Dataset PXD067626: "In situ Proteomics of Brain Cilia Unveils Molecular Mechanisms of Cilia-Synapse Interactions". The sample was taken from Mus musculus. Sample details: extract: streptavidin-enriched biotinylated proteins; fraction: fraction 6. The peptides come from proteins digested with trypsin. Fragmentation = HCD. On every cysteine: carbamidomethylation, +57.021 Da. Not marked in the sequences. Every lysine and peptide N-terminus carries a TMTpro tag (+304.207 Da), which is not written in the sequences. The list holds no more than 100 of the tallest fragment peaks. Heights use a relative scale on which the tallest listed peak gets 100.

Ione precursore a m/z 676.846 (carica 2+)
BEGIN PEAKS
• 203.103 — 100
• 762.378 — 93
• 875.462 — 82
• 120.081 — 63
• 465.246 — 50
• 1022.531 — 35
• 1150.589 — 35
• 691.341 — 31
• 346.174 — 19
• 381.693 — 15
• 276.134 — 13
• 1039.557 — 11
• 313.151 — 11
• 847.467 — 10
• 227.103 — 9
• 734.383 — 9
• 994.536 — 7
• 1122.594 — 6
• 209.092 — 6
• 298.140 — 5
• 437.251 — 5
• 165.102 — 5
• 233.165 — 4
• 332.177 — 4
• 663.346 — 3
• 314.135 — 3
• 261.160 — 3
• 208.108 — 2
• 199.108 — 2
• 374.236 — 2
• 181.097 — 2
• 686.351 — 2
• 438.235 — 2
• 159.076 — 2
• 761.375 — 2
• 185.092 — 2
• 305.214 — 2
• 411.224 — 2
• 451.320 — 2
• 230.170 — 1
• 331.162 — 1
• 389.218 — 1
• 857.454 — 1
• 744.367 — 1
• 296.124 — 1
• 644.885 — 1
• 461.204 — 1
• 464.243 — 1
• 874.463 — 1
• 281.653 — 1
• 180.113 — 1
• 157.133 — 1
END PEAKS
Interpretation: CPEALFQPS
Estimated probability: 50%
Not ruled out: CPEAIFQPS (50%)
These differ only by I and L, which have the same mass.
Identified fragments (first sequence): 120.081 -> Imm-F, 185.092 -> y2-H2O, 199.108 -> int(PE-CO), 203.103 -> y2, 209.092 -> int(PE-H2O), 227.103 -> int(PE), 233.165 -> int(LF-CO), 261.160 -> int(LF), 276.134 -> int(FQ), 298.140 -> int(PEA), 305.214 -> tag ion, 313.151 -> y3-H2O, 314.135 -> y3-NH3, 331.162 -> y3, 389.218 -> int(LFQ), 411.224 -> int(PEAL), 437.251 -> a1, 461.204 -> y4-NH3, 465.246 -> b1, 663.346 -> a3, 686.351 -> int(PEALFQ), 691.341 -> b3, 734.383 -> a4, 744.367 -> b4-H2O, 762.378 -> b4, 847.467 -> a5, 857.454 -> b5-H2O, 875.462 -> b5, 994.536 -> a6, 1022.531 -> b6, 1122.594 -> a7, 1150.589 -> b7